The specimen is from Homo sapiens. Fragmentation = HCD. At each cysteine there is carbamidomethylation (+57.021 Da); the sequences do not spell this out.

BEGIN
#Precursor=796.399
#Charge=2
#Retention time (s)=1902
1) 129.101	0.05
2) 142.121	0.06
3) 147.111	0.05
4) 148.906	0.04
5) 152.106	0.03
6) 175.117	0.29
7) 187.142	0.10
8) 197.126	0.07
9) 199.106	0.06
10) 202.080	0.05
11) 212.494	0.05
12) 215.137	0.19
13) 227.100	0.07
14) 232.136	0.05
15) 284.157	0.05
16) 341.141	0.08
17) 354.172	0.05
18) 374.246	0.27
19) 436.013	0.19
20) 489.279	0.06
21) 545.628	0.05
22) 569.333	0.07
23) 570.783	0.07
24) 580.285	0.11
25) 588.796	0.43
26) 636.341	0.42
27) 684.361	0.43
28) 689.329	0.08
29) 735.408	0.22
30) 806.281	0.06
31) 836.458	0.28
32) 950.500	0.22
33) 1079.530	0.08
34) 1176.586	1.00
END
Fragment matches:
175.117,y1
374.246,y3
489.279,y4
636.341,y5
735.408,y6
836.458,y7
950.500,y8
1079.530,y9
1176.586,y10
588.796,y10^2
580.285,y10-17^2
199.106,internal PQ[Deamidated]-28
227.100,internal PQ[Deamidated]
341.141,internal NPQ[Deamidated]
Peptide matches:
1. VAMNPQ[Deamidated]NTVFDAKR - 95%
PTMs: deamidation on Q6
Calculated mass: 1590.7824 Da
Intensity explained: 67%
Precursor neutral mass: 1590.783 Da